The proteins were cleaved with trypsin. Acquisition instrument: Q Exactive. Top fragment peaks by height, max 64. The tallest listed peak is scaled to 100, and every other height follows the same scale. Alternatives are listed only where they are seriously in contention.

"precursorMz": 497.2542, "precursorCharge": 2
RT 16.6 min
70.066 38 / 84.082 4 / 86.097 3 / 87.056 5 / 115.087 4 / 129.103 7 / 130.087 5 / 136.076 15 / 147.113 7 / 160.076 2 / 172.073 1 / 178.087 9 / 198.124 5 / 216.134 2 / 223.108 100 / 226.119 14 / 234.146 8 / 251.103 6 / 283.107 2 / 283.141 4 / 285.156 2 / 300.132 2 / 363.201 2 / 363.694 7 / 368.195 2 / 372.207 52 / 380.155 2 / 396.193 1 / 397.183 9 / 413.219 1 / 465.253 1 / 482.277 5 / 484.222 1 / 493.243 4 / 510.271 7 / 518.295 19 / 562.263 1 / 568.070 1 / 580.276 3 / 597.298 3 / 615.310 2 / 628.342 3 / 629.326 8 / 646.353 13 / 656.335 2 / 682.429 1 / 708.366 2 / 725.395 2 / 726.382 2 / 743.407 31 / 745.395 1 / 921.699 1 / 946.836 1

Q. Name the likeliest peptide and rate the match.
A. SYPQGNISK
Confidence: confident

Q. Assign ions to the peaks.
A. [(147.113, "y1"), (234.146, "y2"), (518.295, "y5"), (646.353, "y6"), (743.407, "y7"), (372.207, "y7^2"), (251.103, "b2"), (129.103, "y1-18"), (130.087, "y1-17"), (216.134, "y2-18"), (628.342, "y6-18"), (629.326, "y6-17"), (725.395, "y7-18"), (726.382, "y7-17"), (363.201, "y7-18^2"), (363.694, "y7-17^2"), (223.108, "a2"), (172.073, "internal GN"), (198.124, "internal PQ-28"), (226.119, "internal PQ"), (283.141, "internal PQG"), (285.156, "internal GNI"), (300.132, "internal QGN"), (397.183, "internal PQGN"), (510.271, "internal PQGNI"), (597.298, "internal PQGNIS"), (70.066, "P immonium"), (84.082, "K-17 immonium"), (86.097, "L/I immonium"), (87.056, "N immonium"), (136.076, "Y immonium")]

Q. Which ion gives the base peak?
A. m/z 223.108 is due to a2, that is, the first 2 residues (SY), charge 1+, minus CO.